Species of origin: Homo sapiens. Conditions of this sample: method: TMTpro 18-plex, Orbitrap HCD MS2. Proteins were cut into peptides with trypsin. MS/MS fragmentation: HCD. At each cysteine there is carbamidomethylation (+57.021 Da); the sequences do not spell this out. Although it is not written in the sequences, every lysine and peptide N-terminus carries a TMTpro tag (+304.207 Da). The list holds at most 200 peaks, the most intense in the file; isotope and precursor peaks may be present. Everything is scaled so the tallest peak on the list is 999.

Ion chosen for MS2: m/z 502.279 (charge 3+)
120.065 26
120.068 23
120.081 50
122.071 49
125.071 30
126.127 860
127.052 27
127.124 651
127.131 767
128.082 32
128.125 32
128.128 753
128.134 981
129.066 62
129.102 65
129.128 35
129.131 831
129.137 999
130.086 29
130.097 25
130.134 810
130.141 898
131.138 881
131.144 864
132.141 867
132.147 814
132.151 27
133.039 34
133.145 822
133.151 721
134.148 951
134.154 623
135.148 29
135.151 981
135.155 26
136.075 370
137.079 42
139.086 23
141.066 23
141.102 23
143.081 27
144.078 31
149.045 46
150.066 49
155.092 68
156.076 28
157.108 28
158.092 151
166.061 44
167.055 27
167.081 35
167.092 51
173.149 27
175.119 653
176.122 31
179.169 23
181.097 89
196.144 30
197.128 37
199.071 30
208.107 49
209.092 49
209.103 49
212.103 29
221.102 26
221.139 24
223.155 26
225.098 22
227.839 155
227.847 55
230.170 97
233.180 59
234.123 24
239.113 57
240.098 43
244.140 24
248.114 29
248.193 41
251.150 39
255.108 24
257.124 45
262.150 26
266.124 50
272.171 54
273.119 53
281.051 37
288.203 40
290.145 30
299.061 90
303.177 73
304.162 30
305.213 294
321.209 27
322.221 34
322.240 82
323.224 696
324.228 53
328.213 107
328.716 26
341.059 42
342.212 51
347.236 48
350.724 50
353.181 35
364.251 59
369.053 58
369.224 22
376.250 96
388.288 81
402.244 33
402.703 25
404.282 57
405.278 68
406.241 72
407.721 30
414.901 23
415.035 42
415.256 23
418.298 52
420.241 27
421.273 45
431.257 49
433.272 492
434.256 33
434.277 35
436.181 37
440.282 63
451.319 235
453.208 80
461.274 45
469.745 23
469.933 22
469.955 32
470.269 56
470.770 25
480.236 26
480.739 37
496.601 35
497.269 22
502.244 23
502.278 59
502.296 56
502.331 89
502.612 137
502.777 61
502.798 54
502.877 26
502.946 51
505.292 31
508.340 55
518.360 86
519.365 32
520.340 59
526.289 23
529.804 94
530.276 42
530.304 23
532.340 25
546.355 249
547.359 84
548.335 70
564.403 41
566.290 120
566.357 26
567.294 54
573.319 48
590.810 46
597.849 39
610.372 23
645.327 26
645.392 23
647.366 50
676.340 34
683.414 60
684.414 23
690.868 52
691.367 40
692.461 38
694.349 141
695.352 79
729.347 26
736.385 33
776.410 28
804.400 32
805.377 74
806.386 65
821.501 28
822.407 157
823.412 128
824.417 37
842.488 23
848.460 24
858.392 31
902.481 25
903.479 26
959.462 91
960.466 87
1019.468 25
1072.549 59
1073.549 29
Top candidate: QIHQQLYDR
P(correct): 99%
Mods: only the fixed ones
Formula: C60[13C]7H106N18[15N]2O19
Theoretical neutral mass: 1503.8119 Da
Cleavages seen: 8 of 8
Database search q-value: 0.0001
From protein: Tubulin-specific chaperone D (TBCD, Q9BTW9)
Protein's organism: Homo sapiens
Precursor neutral mass: 1503.815 Da
Order taken from the database: none
Interpreted peaks: 126.13 -> tag reporter | 127.12 -> tag reporter | 127.13 -> tag reporter | 128.13 -> tag reporter | 128.13 -> tag reporter | 128.13 -> tag reporter | 129.13 -> tag reporter | 129.13 -> tag reporter | 129.14 -> tag reporter | 130.13 -> tag reporter | 130.14 -> tag reporter | 131.14 -> tag reporter | 131.14 -> tag reporter | 132.14 -> tag reporter | 132.15 -> tag reporter | 132.15 -> tag reporter | 133.15 -> tag reporter | 133.15 -> tag reporter | 134.15 -> tag reporter | 134.15 -> tag reporter | 135.15 -> tag reporter | 135.15 -> tag reporter | 135.16 -> tag reporter | 136.08 -> imm. Y | 137.08 -> imm. Y 13C | 157.11 -> y(1)-18 | 158.09 -> y(1)-17 | 175.12 -> y(1) | 176.12 -> y(1) 13C | 273.12 -> y(2)-17 | 290.15 -> y(2) | 305.21 -> tag ion | 342.21 -> b(3)^2 | 402.70 -> y(6)-18^2 | 405.28 -> a(1) | 406.24 -> b(4)^2 | 433.27 -> b(1) | 434.28 -> b(1) 13C | 436.18 -> y(3)-17 | 453.21 -> y(3) | 470.27 -> b(5)^2 | 470.77 -> b(5)^2 13C | 480.24 -> y(7)^2 | 496.60 -> prec-17^3 | 502.28 -> prec^3 | 518.36 -> a(2) | 519.37 -> a(2) 13C | 546.36 -> b(2) | 547.36 -> b(2) 13C | 566.29 -> y(4) | 567.29 -> y(4) 13C | 676.34 -> y(5)-18 | 683.41 -> b(3) | 684.41 -> b(3) 13C | 694.35 -> y(5) | 695.35 -> y(5) 13C | 804.40 -> y(6)-18 | 805.38 -> y(6)-17 | 806.39 -> y(6)-17 13C | 822.41 -> y(6) | 823.41 -> y(6) 13C | 824.42 -> y(6) 13C2 | 959.46 -> y(7) | 960.47 -> y(7) 13C | 1072.55 -> y(8) | 1073.55 -> y(8) 13C